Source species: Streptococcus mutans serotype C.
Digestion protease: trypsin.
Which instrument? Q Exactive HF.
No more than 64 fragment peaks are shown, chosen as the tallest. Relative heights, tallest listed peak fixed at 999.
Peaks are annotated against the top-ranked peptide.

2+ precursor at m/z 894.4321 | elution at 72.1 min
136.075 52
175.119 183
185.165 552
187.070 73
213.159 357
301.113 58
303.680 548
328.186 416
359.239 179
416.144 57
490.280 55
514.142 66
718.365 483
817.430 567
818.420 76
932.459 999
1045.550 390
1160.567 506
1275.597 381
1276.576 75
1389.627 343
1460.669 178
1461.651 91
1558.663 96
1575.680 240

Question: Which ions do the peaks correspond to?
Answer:
- y1 +R, 175.119
- y3 +AL, 359.239
- y4 +M, 490.280
- y6 +NN, 718.365
- y7 +V, 817.430
- y8 +D, 932.459
- y9 +I, 1045.550
- y10 +D, 1160.567
- y11 +D, 1275.597
- y12 +N, 1389.627
- y13 +A, 1460.669
- b2 +LV, 213.159
- b3 +D, 328.186
- y14-NH3, 1558.663
- a2, 185.165
- int(DA), 187.070
- int(DAN), 301.113

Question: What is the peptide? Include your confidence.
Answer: LVDANDDIDVNNMALR
Confidence in the match: 99%
Not ruled out: none

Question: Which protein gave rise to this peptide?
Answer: P-type Ca(2+) transporter (IGS65_004415, A0AAX1K4V7), residues 357 to 372.

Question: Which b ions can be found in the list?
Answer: b2 and b3.